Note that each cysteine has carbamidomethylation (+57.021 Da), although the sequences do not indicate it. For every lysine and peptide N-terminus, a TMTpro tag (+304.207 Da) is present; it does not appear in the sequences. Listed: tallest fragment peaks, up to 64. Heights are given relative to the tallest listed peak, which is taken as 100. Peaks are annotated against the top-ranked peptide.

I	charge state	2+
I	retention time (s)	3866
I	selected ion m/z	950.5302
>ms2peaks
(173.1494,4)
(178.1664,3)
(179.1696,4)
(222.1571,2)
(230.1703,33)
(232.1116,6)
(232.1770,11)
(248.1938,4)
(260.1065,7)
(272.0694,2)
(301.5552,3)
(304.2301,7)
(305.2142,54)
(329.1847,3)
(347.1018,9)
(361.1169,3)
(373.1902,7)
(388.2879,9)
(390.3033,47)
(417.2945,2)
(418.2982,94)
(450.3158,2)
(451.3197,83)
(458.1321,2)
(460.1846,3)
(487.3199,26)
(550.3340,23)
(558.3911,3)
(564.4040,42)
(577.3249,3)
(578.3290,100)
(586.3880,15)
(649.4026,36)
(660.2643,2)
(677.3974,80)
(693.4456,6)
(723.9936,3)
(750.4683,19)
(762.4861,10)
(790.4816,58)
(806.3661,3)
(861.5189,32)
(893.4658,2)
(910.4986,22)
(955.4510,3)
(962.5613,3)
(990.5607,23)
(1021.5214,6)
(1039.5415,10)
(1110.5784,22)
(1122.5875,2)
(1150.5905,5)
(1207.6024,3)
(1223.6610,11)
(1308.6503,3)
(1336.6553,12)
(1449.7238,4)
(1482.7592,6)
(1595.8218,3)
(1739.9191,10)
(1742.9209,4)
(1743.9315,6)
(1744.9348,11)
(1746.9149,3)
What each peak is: 232.1116 (internal CV-CO), 260.1065 (internal CV), 305.2142 (tag ion), 347.1018 (internal ECG), 361.1169 (internal AEC), 373.1902 (internal CVI), 390.3033 (a1), 418.2982 (b1), 451.3197 (y1), 460.1846 (internal CGEL), 550.3340 (a2), 564.4040 (y2), 578.3290 (b2), 649.4026 (a3), 677.3974 (b3), 693.4456 (y3), 750.4683 (y4), 762.4861 (a4), 790.4816 (b4), 861.5189 (b5), 893.4658 (y5-NH3), 910.4986 (y5), 962.5613 (a6), 990.5607 (b6), 1021.5214 (y6-H2O), 1039.5415 (y6), 1110.5784 (y7), 1150.5905 (b7), 1207.6024 (b8), 1223.6610 (y8), 1336.6553 (b9), 1482.7592 (y10)
Potential peptides:
- LCVIAECGELK, probability 99%
Calculated mass: 1899.0455 Da | Precursor mass error: +0.2 ppm | Explained intensity: 81% | Bonds covered: 10 of 10 | Observed mass: 1899.046 Da | Residues the ladder does not order: none

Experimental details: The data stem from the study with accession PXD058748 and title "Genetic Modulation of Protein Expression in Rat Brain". Sample source (organism): Rattus norvegicus. Sample conditions: material: whole brain. Digestion protease: trypsin. Data were collected with HCD fragmentation on Orbitrap Fusion.